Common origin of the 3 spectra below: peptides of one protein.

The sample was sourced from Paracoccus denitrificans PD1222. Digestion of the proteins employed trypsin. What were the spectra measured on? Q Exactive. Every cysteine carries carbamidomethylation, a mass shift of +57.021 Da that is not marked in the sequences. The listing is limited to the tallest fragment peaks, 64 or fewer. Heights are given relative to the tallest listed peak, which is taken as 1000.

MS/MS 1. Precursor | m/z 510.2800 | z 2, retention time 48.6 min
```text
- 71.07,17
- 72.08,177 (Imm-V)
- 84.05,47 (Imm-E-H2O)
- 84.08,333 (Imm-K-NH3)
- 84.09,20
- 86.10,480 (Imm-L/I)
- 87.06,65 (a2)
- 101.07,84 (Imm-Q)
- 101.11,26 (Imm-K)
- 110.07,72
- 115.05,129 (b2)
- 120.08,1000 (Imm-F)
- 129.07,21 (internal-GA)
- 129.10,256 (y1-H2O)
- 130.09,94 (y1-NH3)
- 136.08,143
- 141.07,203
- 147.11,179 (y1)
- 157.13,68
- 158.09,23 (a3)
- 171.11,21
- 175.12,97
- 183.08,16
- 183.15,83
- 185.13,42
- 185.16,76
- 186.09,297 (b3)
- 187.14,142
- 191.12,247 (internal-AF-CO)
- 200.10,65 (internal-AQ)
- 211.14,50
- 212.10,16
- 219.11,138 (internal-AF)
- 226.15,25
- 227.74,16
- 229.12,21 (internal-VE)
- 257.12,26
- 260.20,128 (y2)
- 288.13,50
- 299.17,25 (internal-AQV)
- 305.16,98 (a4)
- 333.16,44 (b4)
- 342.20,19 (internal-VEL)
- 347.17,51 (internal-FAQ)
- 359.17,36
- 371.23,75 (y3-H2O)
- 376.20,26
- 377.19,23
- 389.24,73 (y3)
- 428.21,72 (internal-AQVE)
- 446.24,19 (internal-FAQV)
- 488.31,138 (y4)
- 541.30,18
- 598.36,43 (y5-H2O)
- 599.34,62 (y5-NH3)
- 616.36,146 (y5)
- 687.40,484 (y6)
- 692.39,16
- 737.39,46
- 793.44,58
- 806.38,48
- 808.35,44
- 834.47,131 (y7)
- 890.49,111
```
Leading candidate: GGAFAQVELK (confident)

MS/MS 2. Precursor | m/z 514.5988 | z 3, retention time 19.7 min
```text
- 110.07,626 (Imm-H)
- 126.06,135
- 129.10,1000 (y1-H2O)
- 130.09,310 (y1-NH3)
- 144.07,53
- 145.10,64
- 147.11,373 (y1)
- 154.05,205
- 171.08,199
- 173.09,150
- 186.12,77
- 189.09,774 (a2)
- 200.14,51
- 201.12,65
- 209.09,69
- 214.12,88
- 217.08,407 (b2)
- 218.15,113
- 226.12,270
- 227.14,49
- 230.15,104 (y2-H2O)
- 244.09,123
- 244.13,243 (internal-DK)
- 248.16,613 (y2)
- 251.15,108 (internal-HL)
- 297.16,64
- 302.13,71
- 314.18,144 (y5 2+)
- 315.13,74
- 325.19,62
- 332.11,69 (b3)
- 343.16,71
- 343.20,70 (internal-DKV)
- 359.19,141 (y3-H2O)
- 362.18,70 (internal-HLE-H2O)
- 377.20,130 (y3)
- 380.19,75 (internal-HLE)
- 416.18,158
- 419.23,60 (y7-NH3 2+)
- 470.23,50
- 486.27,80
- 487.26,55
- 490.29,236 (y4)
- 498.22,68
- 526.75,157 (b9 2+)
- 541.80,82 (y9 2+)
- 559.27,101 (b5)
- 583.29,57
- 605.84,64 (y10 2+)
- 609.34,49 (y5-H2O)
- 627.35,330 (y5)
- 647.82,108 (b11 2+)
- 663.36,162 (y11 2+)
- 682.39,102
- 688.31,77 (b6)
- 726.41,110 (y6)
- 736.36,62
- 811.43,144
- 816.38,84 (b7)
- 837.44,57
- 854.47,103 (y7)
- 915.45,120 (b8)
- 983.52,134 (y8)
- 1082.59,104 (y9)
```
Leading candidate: SEDKVEQVHLETK (confident)

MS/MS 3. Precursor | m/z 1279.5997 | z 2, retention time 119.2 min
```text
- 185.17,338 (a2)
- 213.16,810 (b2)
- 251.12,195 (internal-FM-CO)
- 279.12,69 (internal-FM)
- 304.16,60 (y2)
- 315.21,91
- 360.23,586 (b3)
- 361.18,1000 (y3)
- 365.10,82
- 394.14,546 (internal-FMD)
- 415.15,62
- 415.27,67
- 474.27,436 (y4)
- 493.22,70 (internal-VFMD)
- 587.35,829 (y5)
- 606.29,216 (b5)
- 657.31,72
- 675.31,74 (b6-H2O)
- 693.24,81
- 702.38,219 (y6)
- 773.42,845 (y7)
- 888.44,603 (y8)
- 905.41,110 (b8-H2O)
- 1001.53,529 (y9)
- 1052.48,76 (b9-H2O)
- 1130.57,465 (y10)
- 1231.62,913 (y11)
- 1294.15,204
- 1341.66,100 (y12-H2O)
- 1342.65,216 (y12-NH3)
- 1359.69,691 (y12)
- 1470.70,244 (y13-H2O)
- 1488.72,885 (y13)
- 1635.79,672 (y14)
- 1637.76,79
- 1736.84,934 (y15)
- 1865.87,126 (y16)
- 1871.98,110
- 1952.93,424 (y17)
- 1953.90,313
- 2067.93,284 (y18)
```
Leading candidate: LVFMDSETFEQTELDADLLGER (confident)

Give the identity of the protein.
Elongation factor P (efp, A1B5N3).

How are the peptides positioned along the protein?
GGAFAQVELK (35-44), SEDKVEQVHLETK (58-70), LVFMDSETFEQTELDADLLGER (82-103).

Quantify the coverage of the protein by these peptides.
45 out of 187 residues (24%).